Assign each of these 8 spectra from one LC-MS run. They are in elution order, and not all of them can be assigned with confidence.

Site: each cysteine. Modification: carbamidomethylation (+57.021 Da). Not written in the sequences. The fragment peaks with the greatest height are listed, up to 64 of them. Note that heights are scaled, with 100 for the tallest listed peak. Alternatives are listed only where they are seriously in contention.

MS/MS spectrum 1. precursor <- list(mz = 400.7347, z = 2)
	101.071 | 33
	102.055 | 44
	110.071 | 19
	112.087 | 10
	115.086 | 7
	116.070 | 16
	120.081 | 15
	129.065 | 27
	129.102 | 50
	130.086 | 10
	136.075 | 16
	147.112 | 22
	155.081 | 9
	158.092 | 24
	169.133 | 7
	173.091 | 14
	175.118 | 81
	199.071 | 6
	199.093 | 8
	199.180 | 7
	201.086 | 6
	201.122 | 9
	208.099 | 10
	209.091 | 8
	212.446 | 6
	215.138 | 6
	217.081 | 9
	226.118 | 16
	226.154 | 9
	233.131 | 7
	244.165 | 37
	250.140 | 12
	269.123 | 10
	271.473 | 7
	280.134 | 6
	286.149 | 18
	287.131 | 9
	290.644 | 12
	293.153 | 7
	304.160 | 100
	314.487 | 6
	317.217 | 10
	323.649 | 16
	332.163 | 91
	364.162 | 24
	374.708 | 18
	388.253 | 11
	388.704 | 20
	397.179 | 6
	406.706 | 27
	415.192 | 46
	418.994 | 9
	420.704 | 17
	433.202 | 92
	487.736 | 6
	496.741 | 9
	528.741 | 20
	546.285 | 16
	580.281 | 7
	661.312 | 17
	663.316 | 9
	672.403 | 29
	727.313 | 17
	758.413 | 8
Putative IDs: {"GAGNLAGLK": "tentative"}
Measured neutral mass: 799.455 Da
Annotated peaks:
147.112: y1 +K
317.217: y3 +GL
388.253: y4 +A
672.403: y7 +GNL
129.065: b2 +GA
129.102: y1-H2O
130.086: y1-NH3
101.071: a2
158.092: a3

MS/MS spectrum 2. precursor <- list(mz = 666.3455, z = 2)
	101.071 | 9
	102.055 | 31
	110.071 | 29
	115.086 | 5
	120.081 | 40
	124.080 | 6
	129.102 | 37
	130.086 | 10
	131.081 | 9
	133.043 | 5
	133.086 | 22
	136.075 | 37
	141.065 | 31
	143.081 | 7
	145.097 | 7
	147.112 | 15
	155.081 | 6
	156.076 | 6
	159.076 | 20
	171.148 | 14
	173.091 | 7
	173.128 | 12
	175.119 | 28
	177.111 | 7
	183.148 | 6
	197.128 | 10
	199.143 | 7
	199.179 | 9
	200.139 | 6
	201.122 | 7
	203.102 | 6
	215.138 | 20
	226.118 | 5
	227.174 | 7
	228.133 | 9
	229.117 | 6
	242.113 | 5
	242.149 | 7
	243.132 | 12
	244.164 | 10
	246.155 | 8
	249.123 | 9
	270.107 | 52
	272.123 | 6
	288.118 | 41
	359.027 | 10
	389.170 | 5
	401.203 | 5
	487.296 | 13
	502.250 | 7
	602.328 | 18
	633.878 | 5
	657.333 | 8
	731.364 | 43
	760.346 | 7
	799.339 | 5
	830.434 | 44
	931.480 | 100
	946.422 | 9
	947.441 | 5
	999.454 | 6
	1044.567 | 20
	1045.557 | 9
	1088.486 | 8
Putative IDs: {"GTEITVEDQLAR": "confident"}
Modifications: none
Error: +2.7 ppm
Explained intensity: 58%
Cleavages seen: 9 of 11
Measured neutral mass: 1330.676 Da
Annotated peaks:
175.119: y1 +R
246.155: y2 +A
487.296: y4 +QL
602.328: y5 +D
731.364: y6 +E
830.434: y7 +V
931.480: y8 +T
1044.567: y9 +I
159.076: b2 +GT
288.118: b3 +E
401.203: b4 +I
502.250: b5 +T
141.065: b2-H2O
270.107: b3-H2O
131.081: a2
657.333: precursor-H2O^2+
173.128: internal-TV-CO
197.128: internal-IT-H2O
201.122: internal-TV
215.138: internal-IT
229.117: internal-VE
242.149: internal-QL
243.132: internal-EI
101.071: imm Q
102.055: imm E

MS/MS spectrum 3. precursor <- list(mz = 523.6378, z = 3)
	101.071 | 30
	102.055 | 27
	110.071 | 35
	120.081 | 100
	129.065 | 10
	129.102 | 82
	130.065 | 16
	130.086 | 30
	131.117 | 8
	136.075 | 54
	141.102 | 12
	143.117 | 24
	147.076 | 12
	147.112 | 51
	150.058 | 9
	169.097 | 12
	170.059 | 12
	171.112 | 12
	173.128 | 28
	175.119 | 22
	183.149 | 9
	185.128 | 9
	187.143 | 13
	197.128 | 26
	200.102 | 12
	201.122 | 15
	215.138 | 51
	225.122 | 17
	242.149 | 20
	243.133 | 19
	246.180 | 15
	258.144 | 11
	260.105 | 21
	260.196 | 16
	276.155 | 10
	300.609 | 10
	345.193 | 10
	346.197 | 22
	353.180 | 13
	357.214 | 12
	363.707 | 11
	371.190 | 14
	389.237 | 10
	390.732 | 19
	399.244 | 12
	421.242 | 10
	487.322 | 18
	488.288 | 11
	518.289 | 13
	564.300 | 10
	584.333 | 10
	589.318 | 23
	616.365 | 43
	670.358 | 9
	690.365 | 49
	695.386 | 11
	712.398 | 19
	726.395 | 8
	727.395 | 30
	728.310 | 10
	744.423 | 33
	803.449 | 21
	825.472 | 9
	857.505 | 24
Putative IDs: {"K[Formyl]KVEAQLQELQVK": "doubtful", "[Formyl]-KKVEAQLQELQVK": "doubtful", "KK[Formyl]VEAQLQELQVK": "doubtful"}
Measured neutral mass: 1567.892 Da
Annotated peaks, taking the likeliest candidate:
147.112: y1 +K
246.180: y2 +V
487.322: y4 +LQ
616.365: y5 +E
744.423: y6 +Q
857.505: y7 +L
584.333: b5
712.398: b6 +Q
825.472: b7 +L
130.086: y1-NH3
357.214: y3-NH3
727.395: y6-NH3
363.707: y6-H2O^2+
129.102: a1
353.180: internal-LQE-H2O
371.190: internal-LQE
101.071: imm Q
102.055: imm E

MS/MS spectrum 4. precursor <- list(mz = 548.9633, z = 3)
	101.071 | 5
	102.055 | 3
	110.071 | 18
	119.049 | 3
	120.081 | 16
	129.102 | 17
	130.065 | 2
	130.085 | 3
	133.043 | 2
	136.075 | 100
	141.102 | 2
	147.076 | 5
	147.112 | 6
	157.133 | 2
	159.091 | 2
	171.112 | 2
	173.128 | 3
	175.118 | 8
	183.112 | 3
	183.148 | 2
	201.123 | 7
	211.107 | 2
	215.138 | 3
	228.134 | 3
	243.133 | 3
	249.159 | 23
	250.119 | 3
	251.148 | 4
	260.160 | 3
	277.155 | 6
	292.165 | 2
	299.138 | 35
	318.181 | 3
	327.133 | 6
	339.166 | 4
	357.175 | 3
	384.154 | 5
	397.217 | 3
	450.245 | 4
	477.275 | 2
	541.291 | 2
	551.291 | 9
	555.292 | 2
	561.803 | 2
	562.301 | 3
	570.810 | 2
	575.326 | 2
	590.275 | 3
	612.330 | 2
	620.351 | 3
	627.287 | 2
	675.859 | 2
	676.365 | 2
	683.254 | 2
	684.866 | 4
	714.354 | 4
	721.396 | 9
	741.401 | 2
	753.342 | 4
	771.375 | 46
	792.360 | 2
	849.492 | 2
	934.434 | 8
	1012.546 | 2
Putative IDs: {"YLEVQYKPQVHIQ": "confident"}
Modifications: none
Error: +0.6 ppm
Explained intensity: 49%
Cleavages seen: 10 of 12
Measured neutral mass: 1643.868 Da
Annotated peaks:
147.076: y1 +Q
260.160: y2 +I
397.217: y3 +H
721.396: y6 +PQV
849.492: y7 +K
1012.546: y8 +Y
570.810: y9^2+ +Q
620.351: y10^2+ +V
684.866: y11^2+ +E
741.401: y12^2+ +L
277.155: b2 +YL
243.133: y2-NH3
562.301: y9-NH3^2+
675.859: y11-H2O^2+
249.159: a2
228.134: internal-VQ
251.148: internal-HI
292.165: internal-YK
339.166: internal-EVQ-H2O
357.175: internal-EVQ
575.326: internal-PQVHI
101.071: imm Q
102.055: imm E
110.071: imm H
136.075: imm Y
676.365: y11-H2O^2+ 13C

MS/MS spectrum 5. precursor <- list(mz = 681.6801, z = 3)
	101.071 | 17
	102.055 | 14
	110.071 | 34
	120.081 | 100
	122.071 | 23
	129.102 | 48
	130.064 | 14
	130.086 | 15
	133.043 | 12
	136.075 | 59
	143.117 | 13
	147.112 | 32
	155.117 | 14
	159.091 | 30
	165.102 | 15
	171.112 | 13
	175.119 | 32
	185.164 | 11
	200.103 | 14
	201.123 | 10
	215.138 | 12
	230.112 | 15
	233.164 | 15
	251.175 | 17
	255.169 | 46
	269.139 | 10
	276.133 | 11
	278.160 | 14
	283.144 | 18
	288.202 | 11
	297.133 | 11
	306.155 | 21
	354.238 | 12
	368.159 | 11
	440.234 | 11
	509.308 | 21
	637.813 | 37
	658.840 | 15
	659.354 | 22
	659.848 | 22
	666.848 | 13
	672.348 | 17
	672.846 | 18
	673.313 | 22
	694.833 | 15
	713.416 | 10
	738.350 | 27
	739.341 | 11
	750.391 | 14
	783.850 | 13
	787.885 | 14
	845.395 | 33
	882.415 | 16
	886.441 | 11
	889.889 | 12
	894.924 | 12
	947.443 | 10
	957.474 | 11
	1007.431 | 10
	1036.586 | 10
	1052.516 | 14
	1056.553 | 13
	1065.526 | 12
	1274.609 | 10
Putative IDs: {"[Formyl]-ILVDVSNPTEQEHLQHR": "leaning"}
Measured neutral mass: 2042.018 Da
Annotated peaks:
175.119: y1 +R
440.234: y3 +QH
1274.609: y10
637.813: y10^2+
694.833: y11^2+ +N
738.350: y12^2+ +S
787.885: y13^2+ +V
845.395: y14^2+ +D
894.924: y15^2+ +V
255.169: b2 +[Formyl]-IL
354.238: b3 +V
101.071: imm Q
102.055: imm E
110.071: imm H

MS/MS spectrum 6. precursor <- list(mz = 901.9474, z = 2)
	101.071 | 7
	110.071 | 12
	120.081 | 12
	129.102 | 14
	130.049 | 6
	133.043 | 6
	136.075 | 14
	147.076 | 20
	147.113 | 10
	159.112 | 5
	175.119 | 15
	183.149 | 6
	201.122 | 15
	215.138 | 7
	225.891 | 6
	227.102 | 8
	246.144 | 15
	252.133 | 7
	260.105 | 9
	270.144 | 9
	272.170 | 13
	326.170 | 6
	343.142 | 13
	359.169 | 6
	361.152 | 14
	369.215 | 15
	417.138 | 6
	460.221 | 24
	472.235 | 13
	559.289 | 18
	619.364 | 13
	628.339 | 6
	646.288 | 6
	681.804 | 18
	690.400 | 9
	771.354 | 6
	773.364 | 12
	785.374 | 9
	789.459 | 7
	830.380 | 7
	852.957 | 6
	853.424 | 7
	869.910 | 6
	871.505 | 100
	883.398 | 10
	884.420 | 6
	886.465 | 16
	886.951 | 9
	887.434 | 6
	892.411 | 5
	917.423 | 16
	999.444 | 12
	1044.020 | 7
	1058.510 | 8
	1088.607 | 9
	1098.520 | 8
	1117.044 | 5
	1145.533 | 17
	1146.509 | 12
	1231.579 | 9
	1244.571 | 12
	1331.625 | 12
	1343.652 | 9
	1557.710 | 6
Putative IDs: {"VTCVVVDISKDDPEVQ": "confident"}
Modifications: only the fixed ones
Error: +1.9 ppm
Explained intensity: 30%
Cleavages seen: 10 of 15
Measured neutral mass: 1801.880 Da
Annotated peaks:
147.076: y1 +Q
246.144: y2 +V
472.235: y4 +PE
830.380: y7 +KDD
917.423: y8 +S
1145.533: y10 +DI
1343.652: y12 +VV
201.122: b2 +VT
361.152: b3 +C
460.221: b4 +V
559.289: b5 +V
886.465: b8 +VDI
130.049: y1-NH3
343.142: b3-H2O
326.170: internal-PEV
101.071: imm Q
133.043: imm C(cam)

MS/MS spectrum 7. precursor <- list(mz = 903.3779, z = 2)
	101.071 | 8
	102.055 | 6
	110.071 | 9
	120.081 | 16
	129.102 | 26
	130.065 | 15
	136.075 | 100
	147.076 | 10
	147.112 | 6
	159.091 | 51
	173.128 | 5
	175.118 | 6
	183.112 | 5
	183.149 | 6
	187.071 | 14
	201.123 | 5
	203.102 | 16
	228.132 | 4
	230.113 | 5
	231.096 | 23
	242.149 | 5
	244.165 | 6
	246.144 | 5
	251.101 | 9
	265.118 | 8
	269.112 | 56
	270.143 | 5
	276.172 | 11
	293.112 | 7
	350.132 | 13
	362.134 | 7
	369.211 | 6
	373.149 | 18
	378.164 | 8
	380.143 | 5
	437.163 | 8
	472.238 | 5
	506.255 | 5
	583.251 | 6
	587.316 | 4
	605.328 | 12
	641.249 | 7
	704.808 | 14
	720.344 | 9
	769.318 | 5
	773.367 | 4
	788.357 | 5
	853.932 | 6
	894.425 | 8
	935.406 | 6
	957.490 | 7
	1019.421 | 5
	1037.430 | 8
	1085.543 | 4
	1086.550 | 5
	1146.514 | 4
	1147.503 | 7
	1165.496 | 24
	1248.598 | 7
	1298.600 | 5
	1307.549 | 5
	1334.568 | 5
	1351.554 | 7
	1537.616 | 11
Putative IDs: {"TEFKVDSDDQWGEYS": "confident"}
Modifications: none
Error: -0.9 ppm
Explained intensity: 69%
Cleavages seen: 10 of 14
Measured neutral mass: 1804.741 Da
Annotated peaks:
269.112: y2 +YS
641.249: y5 +WGE
769.318: y6 +Q
231.096: b2 +TE
378.164: b3 +F
506.255: b4 +K
605.328: b5 +V
720.344: b6 +D
1037.430: b9 +SDD
1165.496: b10 +Q
583.251: b10^2+
1351.554: b11 +W
704.808: b12^2+ +G
1537.616: b13 +E
251.101: y2-H2O
380.143: y3-H2O
437.163: y4-H2O
587.316: b5-H2O
1019.421: b9-H2O
1147.503: b10-H2O
1334.568: b11-NH3
203.102: a2
187.071: internal-GE
265.118: internal-EY-CO
293.112: internal-EY
350.132: internal-GEY
373.149: internal-WGE
101.071: imm Q
102.055: imm E
120.081: imm F
136.075: imm Y
159.091: imm W

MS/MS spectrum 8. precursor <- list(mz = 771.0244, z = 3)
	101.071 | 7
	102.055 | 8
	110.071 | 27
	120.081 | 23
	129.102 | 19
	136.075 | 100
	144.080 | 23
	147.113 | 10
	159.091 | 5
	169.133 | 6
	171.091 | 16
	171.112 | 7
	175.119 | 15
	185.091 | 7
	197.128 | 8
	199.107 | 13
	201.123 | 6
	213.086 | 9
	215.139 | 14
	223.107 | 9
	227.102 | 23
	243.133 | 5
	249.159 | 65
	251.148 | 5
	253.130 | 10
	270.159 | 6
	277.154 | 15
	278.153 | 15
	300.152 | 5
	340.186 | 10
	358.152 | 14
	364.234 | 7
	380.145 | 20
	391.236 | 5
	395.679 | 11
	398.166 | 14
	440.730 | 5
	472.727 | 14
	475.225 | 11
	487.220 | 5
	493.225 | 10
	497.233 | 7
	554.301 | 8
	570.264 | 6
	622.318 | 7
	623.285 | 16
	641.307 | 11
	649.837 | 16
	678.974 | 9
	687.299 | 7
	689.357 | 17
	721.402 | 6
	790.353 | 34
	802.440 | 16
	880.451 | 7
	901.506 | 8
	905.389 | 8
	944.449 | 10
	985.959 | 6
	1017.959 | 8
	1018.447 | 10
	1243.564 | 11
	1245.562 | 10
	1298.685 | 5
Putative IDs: {"YLPELM[Oxidation]AEKDSLDPSFTHAM": "leaning"}
Measured neutral mass: 2310.051 Da
Annotated peaks:
358.152: y3 +HAM
790.353: y7
395.679: y7^2+
905.389: y8 +D
1018.447: y9 +L
1017.959: y18^2+
678.974: y18^3+
277.154: b2 +YL
985.959: y18-CH4SO^2+
249.159: a2
340.186: internal-LPE
487.220: internal-PELM[Oxidation]
570.264: internal-PSFTH
687.299: internal-PELM[Oxidation]AE
102.055: imm E
110.071: imm H
120.081: imm F
136.075: imm Y

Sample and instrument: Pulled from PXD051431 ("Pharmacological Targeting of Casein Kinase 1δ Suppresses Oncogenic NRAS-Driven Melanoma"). Sampled organism(s): Homo sapiens. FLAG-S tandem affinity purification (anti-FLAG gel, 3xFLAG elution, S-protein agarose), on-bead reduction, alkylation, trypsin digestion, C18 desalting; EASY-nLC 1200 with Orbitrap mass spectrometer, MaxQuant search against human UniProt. Recorded for this sample: material: cells; treatment: bait: FLAG-S-USP46; extract: tandem affinity purification (anti-FLAG then S-protein). Enzyme: trypsin. The fragmentation method was HCD, and the measurements were made on Q Exactive.